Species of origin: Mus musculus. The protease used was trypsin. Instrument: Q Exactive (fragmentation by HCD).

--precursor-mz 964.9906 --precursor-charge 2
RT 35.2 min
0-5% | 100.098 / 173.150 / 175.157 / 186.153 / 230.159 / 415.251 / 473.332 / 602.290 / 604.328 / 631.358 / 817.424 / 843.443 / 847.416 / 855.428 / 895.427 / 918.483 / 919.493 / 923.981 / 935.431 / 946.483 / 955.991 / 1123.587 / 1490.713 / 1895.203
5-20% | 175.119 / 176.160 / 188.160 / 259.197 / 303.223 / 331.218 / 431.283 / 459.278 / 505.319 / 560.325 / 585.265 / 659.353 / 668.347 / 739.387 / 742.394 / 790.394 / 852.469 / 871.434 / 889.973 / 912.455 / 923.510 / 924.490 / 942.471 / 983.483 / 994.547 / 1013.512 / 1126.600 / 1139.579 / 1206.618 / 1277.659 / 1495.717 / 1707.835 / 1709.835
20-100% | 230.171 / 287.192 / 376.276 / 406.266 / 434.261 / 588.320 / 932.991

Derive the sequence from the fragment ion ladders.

The 2+ precursor ion, m/z 964.9906, has neutral mass 1927.967 Da.

y series | from C-terminus | start H2O + H+ (19.018):
y1 376.276: +357.258 = K(+229.16)
y2 505.319: +129.043 = E
y3 668.347: +163.028 = M(+31.99)
y4 739.387: +71.040 = A
y5 852.469: +113.082 = L/I
y6 923.510: +71.041 = A
y7 994.547: +71.037 = A
y8 1123.587: +129.040 = E
Gap from the last y ion to MH+: 805.39 = an open gap

Starting from a proton (1.007), the b series reads from the N-terminus:
b1 331.218: +330.211 = T with the terminal +229.16
b2 459.278: +128.060 = Q
b3 588.320: +129.042 = E
b4 659.353: +71.033 = A
b6 935.431: +276.078 = possibly E + M(+15.99) (order not shown)

Across the two ladders, b 659.353 to the complement of y 1123.587: 147.04 = M(+15.99)

The spectrum matches [+229.1629]-TQEAM[+15.9949]EAALAM[+31.9898]EK[+229.1629], whose calculated mass is 1927.964 Da. The steps do not tell L from I, so the letters chosen there are not shown by the ladders.

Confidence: 0.90
Marked peaks: 230.171 (cleaved tag), 303.223 (a1), 331.218 (b1), 376.276 (y1), 431.283 (a2), 459.278 (b2), 505.319 (y2), 560.325 (a3), 588.320 (b3), 631.358 (a4), 659.353 (b4), 668.347 (y3), 739.387 (y4), 742.394 (b5-CH4SO), 852.469 (y5), 871.434 (b6-CH4SO), 923.510 (y6), 932.991 (precursor-CH4SO 2+), 935.431 (b6), 942.471 (b7-CH4SO), 955.991 (precursor-H2O 2+), 994.547 (y7), 1013.512 (b8-CH4SO), 1123.587 (y8), 1126.600 (b9-CH4SO), 1206.618 (y9-CH4SO), 1277.659 (y10-CH4SO)